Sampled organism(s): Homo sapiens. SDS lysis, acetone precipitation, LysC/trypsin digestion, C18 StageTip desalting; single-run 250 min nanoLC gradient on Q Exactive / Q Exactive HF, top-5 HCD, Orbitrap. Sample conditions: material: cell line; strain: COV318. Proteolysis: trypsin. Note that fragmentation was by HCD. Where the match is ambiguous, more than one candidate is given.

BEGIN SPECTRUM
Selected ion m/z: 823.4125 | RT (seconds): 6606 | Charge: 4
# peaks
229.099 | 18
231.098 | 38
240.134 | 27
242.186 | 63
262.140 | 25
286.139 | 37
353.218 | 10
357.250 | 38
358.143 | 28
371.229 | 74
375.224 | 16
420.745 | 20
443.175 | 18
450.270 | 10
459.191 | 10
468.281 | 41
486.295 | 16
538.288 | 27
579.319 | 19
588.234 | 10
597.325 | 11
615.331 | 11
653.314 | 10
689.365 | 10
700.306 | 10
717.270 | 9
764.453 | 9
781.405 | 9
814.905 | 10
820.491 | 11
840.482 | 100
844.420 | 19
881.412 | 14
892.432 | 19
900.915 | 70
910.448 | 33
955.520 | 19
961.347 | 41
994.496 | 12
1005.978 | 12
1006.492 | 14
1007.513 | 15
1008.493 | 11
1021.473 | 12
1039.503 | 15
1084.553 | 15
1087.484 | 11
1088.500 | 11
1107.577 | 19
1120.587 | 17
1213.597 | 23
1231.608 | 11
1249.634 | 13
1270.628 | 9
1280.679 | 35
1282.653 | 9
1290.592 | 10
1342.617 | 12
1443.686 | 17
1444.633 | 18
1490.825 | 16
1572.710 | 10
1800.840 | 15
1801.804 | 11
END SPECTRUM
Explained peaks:
357.250,y3
486.295,y4
615.331,y5
840.482,y7
420.745,y7^2+
955.520,y8
1084.553,y9
1213.597,y10
1342.617,y11
1443.686,y12
1572.710,y13
1800.840,y15
900.915,y15^2+
1005.978,y17^2+
242.186,b2
371.229,b3
468.281,b4
1280.679,b11
689.365,b12^2+
1490.825,b13
597.325,y5-18
353.218,b3-18
450.270,b4-18
820.491,b7-18
229.099,int PM
231.098,int ET
358.143,int PME
443.175,int EPSE
459.191,int PMET
588.234,int PMETE
653.314,int PSEEPL
Peptide: IKEPIKEPSEEPLPMETEEEDPKEEPIK (confidence 0.99)
Chemical formula: C144H232N32O53S
Monoisotopic mass: 3289.6163 Da
Cleavages seen: 16 of 27
Species: Homo sapiens
Precursor neutral mass: 3289.621 Da
Stretches of unproven order: I1-K2, I5-E11, P14-M15, P22-K23, P26-K28